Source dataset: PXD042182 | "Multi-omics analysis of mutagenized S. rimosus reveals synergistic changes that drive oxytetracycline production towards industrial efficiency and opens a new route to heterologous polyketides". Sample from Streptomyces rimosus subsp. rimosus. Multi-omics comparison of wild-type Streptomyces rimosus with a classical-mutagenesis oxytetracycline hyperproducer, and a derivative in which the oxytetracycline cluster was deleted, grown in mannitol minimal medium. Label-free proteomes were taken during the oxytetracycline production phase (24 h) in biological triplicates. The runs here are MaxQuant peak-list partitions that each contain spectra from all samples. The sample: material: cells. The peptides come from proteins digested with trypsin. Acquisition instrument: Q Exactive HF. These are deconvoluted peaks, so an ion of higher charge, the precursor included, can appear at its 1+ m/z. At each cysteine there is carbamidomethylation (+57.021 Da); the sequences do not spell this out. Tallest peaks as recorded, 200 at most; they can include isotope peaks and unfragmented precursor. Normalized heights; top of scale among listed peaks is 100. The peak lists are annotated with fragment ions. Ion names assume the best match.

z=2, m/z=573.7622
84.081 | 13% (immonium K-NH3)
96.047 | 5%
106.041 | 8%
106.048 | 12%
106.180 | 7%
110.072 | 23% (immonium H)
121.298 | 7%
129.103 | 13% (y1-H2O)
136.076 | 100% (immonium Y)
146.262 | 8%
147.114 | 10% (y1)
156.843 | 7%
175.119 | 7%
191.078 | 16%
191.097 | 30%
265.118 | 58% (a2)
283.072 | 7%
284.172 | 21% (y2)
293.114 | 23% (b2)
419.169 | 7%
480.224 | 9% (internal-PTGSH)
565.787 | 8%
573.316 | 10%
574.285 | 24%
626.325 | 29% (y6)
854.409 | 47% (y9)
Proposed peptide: YEGGNPTGSHK
Posterior probability: 90%
Modified residues: none
Monoisotopic mass: 1145.5102 Da
Bond coverage: 4 of 10
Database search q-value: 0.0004
Organism: Streptomyces rimosus
Precursor neutral mass: 1145.510 Da
Order not shown by the fragments: Y1-E2, G3-N5, P6-S9